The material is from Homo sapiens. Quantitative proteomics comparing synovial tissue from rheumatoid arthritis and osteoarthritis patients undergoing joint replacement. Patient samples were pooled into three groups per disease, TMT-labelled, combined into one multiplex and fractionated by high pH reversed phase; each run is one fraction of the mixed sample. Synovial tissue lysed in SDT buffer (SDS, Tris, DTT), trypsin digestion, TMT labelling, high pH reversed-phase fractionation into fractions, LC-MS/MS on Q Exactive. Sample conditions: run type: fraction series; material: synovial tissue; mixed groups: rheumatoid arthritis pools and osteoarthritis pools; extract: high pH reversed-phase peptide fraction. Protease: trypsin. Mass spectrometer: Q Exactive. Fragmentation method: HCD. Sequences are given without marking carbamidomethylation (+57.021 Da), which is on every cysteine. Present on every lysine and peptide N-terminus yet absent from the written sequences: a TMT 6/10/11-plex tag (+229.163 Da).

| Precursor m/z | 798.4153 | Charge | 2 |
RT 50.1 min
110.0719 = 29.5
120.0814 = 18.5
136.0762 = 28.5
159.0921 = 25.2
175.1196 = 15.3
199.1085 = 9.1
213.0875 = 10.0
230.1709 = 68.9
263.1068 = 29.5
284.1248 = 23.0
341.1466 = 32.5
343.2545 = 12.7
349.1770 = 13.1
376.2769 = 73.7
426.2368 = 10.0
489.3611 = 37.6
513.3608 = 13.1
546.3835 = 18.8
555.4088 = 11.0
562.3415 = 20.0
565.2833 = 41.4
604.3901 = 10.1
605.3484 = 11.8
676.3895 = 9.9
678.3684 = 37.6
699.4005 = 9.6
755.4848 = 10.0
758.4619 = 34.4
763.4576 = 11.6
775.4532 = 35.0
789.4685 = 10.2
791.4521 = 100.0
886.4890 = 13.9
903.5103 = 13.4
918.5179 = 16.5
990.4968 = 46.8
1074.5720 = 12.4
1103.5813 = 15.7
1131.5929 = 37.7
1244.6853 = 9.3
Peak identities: 230.17 intact tag; 263.11 y(2); 120.08 immonium F; 918.52 b(6); 605.35 b(3); 789.47 b(5); 676.39 b(4); 199.11 y(2)-CH4SO
Leading candidate: FLDALELSQSPM(ox)
Probability: 40%
Could also be: FLDALELSQSP(ox)M (prob. 20%)
Measured neutral mass: 1594.816 Da